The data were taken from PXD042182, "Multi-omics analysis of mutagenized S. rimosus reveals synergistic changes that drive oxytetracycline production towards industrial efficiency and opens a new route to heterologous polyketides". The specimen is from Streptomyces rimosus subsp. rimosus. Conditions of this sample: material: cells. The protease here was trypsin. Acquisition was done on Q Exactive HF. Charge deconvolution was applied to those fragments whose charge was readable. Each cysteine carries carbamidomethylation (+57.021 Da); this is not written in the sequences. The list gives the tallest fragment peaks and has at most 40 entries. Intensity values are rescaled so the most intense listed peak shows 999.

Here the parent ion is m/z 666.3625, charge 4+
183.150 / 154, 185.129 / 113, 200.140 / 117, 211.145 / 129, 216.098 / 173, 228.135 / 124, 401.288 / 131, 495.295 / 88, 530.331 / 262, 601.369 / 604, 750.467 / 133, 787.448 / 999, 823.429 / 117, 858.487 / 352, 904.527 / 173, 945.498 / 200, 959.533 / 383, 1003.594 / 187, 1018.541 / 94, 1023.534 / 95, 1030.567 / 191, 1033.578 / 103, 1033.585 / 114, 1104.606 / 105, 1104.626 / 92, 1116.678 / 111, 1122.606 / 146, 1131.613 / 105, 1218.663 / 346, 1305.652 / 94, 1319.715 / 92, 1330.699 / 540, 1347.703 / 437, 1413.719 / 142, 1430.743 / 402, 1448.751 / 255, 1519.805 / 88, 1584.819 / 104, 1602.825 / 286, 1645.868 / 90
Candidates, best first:
  AIPGLNIVRPADANETATAWAEILR (very likely, 90%)
PTMs: none; Calculated mass: 2661.4238 Da; Bond coverage: 9 of 24; Stretches of unproven order: A1-I2, P3-E15, I23-R25
Explained peaks:
185.13  b2
401.29  y3
495.30  internal-PGLNI
530.33  y4
601.37  y5
787.45  y6
858.49  y7
959.53  y8
1030.57  y9
1131.61  y10